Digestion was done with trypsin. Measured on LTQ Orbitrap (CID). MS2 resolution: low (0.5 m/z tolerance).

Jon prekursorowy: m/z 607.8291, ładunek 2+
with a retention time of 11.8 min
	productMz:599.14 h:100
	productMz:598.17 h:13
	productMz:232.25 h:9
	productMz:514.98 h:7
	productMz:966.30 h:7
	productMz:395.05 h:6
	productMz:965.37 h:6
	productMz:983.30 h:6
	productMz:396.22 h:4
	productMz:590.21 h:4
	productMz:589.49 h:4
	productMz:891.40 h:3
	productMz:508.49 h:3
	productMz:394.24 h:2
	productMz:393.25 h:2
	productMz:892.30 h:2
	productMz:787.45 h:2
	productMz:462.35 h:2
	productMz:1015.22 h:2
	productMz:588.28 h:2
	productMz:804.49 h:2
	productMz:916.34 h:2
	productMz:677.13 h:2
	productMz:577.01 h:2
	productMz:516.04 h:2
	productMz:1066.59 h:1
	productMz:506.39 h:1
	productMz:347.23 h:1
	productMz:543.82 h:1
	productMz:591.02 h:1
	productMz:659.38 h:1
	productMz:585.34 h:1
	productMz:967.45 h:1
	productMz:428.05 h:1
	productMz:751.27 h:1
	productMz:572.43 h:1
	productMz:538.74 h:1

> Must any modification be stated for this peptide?
None to report.

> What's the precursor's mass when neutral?
1213.644 Da, found by subtracting 1.00728 from the m/z and multiplying the difference by 2.

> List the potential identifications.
{"QAVEQAKLDGR": "99%"}

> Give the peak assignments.
232.25 y2+, 787.45 y7+, 394.24 y7++, 508.49 y9++, 983.30 b9+, 965.37 b9-H2O+, 966.30 b9-NH3+, 599.14 prec-H2O++, 967.45 b9-NH3+ 13C

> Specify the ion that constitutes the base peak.
The ion at m/z 599.14 is prec-H2O++, corresponding to the whole peptide after loss of water.

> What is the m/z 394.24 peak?
m/z 394.24 is identified as y7++, representing the last 7 residues (QAKLDGR), charge 2+.

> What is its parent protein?
Signal recognition particle protein (ffh, A0A2T5IAF9), residues 175 to 185.

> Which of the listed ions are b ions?
b9.